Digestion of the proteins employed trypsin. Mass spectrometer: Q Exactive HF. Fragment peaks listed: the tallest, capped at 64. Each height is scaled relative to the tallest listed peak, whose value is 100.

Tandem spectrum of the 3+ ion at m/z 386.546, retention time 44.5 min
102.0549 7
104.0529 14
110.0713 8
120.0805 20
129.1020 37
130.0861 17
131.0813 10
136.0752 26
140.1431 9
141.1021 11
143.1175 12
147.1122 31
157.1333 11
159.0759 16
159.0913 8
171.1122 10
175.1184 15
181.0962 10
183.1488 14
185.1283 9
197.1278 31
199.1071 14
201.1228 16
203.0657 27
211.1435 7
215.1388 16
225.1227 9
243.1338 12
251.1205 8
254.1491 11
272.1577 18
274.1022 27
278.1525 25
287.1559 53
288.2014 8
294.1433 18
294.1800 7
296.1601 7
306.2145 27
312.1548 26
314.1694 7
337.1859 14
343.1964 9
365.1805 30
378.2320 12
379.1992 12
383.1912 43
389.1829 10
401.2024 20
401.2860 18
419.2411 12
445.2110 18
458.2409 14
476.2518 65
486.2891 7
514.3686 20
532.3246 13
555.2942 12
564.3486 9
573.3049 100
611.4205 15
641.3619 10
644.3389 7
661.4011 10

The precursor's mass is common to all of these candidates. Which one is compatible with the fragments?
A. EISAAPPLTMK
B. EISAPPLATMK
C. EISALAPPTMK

EISALAPPTMK (C).

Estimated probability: 99%
Fragment assignments:
| m/z | ion |
|---|---|
| 102.05 | a1 |
| 104.05 | imm M |
| 129.10 | y1-H2O |
| 130.09 | y1-NH3 |
| 131.08 | int(SA-CO) |
| 147.11 | y1 |
| 157.13 | int(AL-CO) |
| 159.08 | int(SA) |
| 171.11 | int(PT-CO) |
| 181.10 | y3-H2O²⁺ |
| 185.13 | int(AL) |
| 199.11 | int(PT) |
| 201.12 | int(IS) |
| 215.14 | a2 |
| 225.12 | b2-H2O |
| 243.13 | b2 |
| 254.15 | int(ISA-H2O) |
| 272.16 | int(ISA) |
| 278.15 | y2 |
| 287.16 | y5²⁺ |
| 296.16 | int(PPT) |
| 312.15 | b3-H2O |
| 343.20 | int(SALA) |
| 379.20 | y3 |
| 383.19 | b4-H2O |
| 401.20 | b4 |
| 458.24 | y4-H2O |
| 476.25 | y4 |
| 555.29 | y5-H2O |
| 573.30 | y5 |
| 644.34 | y6 |